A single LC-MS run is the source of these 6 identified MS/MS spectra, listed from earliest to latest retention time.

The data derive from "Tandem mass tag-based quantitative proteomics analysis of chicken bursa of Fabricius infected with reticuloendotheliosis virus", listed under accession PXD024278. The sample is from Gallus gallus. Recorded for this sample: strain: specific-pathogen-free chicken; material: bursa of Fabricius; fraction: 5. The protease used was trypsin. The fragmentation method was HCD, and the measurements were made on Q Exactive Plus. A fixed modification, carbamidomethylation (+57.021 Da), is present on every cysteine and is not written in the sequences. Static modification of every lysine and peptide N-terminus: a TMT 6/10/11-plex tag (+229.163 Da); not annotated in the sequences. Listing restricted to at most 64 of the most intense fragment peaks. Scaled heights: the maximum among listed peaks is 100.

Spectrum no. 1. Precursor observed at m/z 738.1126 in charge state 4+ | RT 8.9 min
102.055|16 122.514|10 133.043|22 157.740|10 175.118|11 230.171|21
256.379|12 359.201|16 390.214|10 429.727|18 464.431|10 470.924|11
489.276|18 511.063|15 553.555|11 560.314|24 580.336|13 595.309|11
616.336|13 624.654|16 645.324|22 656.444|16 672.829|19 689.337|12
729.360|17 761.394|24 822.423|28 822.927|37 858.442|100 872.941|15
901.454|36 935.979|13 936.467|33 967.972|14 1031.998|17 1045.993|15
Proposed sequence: HVNHTEQRPLSDTGCEPSNAVNTR with an M+1 precursor 99%
Monoisotopic mass: 2947.4158 Da | Species: Gallus gallus | Measured neutral mass: 2948.421 Da (M+1 peak)
Fragment annotation: {"175.118": "y(1) +R", "390.214": "y(3) +NT", "489.276": "y(4) +V", "560.314": "y(5) +A", "761.394": "y(7) +SN", "858.442": "y(8) +P", "429.727": "y(8)^2", "580.336": "b(3) +HVN", "359.201": "b(4)^2 +H", "616.336": "b(8)^2", "822.423": "b(12)^2", "872.941": "b(13)^2 +T", "901.454": "b(14)^2 +G", "1045.993": "b(16)^2 +CE", "102.055": "imm. E", "133.043": "imm. C(cam)", "230.171": "cleaved tag", "822.927": "b(12)^2 isotope"}

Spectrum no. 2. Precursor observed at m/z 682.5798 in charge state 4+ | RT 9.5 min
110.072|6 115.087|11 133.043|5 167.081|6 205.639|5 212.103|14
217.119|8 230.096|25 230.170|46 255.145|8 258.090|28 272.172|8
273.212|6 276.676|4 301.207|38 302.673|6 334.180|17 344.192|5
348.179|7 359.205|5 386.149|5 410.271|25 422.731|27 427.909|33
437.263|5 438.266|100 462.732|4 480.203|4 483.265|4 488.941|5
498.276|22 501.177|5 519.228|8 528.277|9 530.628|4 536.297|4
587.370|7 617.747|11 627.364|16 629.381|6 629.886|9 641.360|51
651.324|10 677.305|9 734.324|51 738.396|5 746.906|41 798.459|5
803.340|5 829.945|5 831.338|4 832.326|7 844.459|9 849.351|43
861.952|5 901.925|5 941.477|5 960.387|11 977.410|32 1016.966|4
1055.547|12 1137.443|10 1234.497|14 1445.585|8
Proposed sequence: AHPCTQKPNPCQN(+0.98)GGTCSPR with an M+1 precursor 90%
Monoisotopic mass: 2725.2889 Da | Species: Gallus gallus | Measured neutral mass: 2726.290 Da (M+1 peak)
Fragment annotation: {"272.172": "y(2) +PR", "359.205": "y(3) +S", "519.228": "y(4) +C", "677.305": "y(6) +GT", "734.324": "y(7) +G", "849.351": "y(8) +N(+0.98)", "977.410": "y(9) +Q", "1137.443": "y(10) +C", "1234.497": "y(11) +P", "617.747": "y(11)^2", "1445.585": "y(13) +PN", "901.925": "y(14)^2 +K", "301.207": "b(1) +A", "438.266": "b(2) +H", "348.179": "b(4)^2 +PC", "462.732": "b(6)^2 +TQ", "641.360": "b(7)^2 +K", "427.909": "b(7)^3", "746.906": "b(9)^2 +PN", "498.276": "b(9)^3", "530.628": "b(10)^3 +P", "255.145": "y(2)-17", "831.338": "y(8)-18", "832.326": "y(8)-17", "960.387": "y(9)-17", "480.203": "y(9)-18^2", "738.396": "b(9)-17^2", "273.212": "a(1)", "410.271": "a(2)", "212.103": "internal PN", "230.096": "internal PC-28", "258.090": "internal PC", "386.149": "internal PCQ", "501.177": "internal PCQN(+0.98)", "587.370": "internal TQK", "844.459": "internal PCTQK", "110.072": "imm. H", "133.043": "imm. C(cam)", "230.170": "cleaved tag"}

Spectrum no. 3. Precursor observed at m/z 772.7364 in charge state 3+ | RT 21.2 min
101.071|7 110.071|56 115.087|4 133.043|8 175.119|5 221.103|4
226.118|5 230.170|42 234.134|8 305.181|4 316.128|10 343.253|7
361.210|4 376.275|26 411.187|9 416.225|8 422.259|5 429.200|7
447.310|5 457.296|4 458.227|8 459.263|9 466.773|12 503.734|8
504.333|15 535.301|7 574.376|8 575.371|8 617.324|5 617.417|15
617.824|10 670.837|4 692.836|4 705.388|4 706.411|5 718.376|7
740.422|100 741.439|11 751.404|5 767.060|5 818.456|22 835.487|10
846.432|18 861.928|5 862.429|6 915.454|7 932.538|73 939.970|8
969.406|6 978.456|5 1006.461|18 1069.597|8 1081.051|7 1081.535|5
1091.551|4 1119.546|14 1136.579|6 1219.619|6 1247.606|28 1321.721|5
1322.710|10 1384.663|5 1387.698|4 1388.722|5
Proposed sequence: LNCTQCLQHPW(+31.99)LQK 90%
Monoisotopic mass: 2315.1920 Da | Measured neutral mass: 2315.187 Da
Fragment annotation: {"376.275": "y(1) +K", "504.333": "y(2) +Q", "617.417": "y(3) +L", "835.487": "y(4) +W(+31.99)", "932.538": "y(5) +P", "466.773": "y(5)^2", "1069.597": "y(6) +H", "535.301": "y(6)^2", "343.253": "b(1) +L", "457.296": "b(2) +N", "617.324": "b(3) +C", "718.376": "b(4) +T", "846.432": "b(5) +Q", "1006.461": "b(6) +C", "1119.546": "b(7) +L", "1247.606": "b(8) +Q", "1384.663": "b(9) +H", "692.836": "b(9)^2", "818.456": "y(4)-17", "1091.551": "a(7)", "767.060": "prec-17^3", "316.128": "internal PW(+31.99)", "101.071": "imm. Q", "110.071": "imm. H", "133.043": "imm. C(cam)", "230.170": "cleaved tag"}

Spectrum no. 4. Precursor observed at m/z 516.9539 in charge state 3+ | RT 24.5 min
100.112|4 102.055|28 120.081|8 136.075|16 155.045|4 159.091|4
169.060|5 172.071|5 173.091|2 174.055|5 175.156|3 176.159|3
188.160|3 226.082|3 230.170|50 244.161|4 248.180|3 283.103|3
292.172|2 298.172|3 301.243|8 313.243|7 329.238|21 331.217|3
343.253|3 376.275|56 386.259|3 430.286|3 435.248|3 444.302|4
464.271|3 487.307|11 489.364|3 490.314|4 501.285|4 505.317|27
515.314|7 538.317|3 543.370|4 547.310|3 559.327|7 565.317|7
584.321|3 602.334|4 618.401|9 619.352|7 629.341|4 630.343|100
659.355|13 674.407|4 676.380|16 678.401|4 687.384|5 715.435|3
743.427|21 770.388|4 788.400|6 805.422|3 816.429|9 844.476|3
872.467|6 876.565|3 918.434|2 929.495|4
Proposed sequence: VWDLEGNEK with an M+1 precursor 99%
Monoisotopic mass: 1546.8397 Da | Species: Gallus gallus | Measured neutral mass: 1547.840 Da (M+1 peak)
Fragment annotation: {"376.275": "y(1) +K", "505.317": "y(2) +E", "676.380": "y(4) +GN", "805.422": "y(5) +E", "329.238": "b(1) +V", "515.314": "b(2) +W", "630.343": "b(3) +D", "743.427": "b(4) +L", "872.467": "b(5) +E", "929.495": "b(6) +G", "487.307": "y(2)-18", "602.334": "y(3)-17", "659.355": "y(4)-17", "788.400": "y(5)-17", "301.243": "a(1)", "715.435": "a(4)", "844.476": "a(5)", "172.071": "internal GN", "102.055": "imm. E", "159.091": "imm. W", "230.170": "cleaved tag"}

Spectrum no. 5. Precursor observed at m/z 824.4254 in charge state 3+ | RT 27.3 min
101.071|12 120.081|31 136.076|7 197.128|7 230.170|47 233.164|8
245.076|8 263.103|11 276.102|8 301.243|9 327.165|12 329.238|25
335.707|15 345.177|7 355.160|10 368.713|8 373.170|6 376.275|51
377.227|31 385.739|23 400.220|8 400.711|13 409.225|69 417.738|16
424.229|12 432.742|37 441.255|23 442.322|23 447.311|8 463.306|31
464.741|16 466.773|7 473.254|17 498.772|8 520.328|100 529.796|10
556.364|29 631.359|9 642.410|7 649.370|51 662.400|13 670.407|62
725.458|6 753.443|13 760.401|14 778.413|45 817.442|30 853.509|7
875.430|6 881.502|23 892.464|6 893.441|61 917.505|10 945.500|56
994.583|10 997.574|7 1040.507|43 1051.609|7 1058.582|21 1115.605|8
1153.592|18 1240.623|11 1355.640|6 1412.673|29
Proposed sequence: VLNNM(+15.99)QIGN(+0.98)SLFDEEGSK with an M+1 precursor 90%
Monoisotopic mass: 2469.2463 Da | Measured neutral mass: 2470.254 Da (M+1 peak)
Fragment annotation: {"376.275": "y(1) +K", "463.306": "y(2) +S", "520.328": "y(3) +G", "649.370": "y(4) +E", "778.413": "y(5) +E", "893.441": "y(6) +D", "1040.507": "y(7) +F", "1153.592": "y(8) +L", "1240.623": "y(9) +S", "1355.640": "y(10) +N(+0.98)", "1412.673": "y(11) +G", "329.238": "b(1) +V", "442.322": "b(2) +L", "556.364": "b(3) +N", "670.407": "b(4) +N", "817.442": "b(5) +M(+15.99)", "945.500": "b(6) +Q", "1058.582": "b(7) +I", "1115.605": "b(8) +G", "631.359": "y(4)-18", "760.401": "y(5)-18", "875.430": "y(6)-18", "753.443": "b(5)-64", "881.502": "b(6)-64", "994.583": "b(7)-64", "1051.609": "b(8)-64", "301.243": "a(1)", "642.410": "a(4)", "917.505": "a(6)", "245.076": "internal DE", "263.103": "internal FD", "276.102": "internal M(+15.99)Q", "373.170": "internal IGN(+0.98)S", "101.071": "imm. Q", "120.081": "imm. F", "230.170": "cleaved tag"}

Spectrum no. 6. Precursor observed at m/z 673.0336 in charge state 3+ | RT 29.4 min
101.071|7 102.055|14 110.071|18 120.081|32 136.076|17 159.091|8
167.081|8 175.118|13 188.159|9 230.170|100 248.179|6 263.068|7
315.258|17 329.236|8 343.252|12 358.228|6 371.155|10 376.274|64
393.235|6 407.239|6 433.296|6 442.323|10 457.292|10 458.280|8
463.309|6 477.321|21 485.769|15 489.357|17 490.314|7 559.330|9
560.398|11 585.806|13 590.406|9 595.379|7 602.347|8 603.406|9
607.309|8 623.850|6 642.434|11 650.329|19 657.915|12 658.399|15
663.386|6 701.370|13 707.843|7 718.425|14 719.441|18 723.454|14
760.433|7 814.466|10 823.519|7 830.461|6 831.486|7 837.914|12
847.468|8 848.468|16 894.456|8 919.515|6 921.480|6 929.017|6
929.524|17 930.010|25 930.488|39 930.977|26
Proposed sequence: LFLDEAETQEITK, carrying a sodium ion in place of a proton (+21.982 Da) at an undetermined site 90%
Species: Gallus gallus | Measured neutral mass: 2016.079 Da
Fragment annotation: {"376.274": "y(1) +K", "477.321": "y(2) +T", "590.406": "y(3) +I", "485.769": "y(6)^2 +TQE(+21.98)", "585.806": "y(8)^2 +AE", "650.329": "y(9)^2 +E", "707.843": "y(10)^2 +D", "837.914": "y(12)^2 +FL", "343.252": "b(1) +L", "490.314": "b(2) +F", "603.406": "b(3) +L", "718.425": "b(4) +D", "847.468": "b(5) +E", "315.258": "a(1)", "101.071": "imm. Q", "102.055": "imm. E", "120.081": "imm. F", "230.170": "cleaved tag"}